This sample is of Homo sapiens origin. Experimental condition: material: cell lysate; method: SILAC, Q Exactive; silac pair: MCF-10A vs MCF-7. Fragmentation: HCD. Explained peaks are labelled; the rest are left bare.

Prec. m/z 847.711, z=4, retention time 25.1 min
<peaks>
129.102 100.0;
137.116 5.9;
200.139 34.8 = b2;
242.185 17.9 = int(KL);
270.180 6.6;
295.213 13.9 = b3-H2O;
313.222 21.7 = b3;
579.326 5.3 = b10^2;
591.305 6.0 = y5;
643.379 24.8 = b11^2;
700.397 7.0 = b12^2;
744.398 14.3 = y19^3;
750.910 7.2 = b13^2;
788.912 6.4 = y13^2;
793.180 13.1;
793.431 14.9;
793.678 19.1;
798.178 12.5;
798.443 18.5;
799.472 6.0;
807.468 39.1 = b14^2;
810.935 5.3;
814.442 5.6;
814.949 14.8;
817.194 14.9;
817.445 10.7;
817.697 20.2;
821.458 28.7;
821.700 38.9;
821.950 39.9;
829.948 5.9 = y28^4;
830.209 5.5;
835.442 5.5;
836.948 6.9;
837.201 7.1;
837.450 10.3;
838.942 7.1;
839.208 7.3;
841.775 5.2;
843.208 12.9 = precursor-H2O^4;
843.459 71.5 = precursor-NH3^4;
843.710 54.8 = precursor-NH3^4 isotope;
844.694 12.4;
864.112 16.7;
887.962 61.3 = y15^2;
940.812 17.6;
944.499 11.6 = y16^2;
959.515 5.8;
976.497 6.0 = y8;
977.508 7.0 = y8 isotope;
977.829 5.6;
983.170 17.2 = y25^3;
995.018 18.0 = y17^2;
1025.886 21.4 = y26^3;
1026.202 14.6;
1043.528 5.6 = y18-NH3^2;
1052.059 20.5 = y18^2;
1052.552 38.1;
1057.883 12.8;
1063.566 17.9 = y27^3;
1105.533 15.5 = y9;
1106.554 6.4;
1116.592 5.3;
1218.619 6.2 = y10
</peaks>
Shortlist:
1) AKLKKTETQEKNTLPTKETIEQEKRSEIS, probability 0.90
Chemical formula: C144H251N41O52
Monoisotopic mass: 3386.8257 Da
Protein's organism: Homo sapiens
Order not shown by the fragments: K5-E10, P15-T16, K17-T19, Q22-K24, R25-S29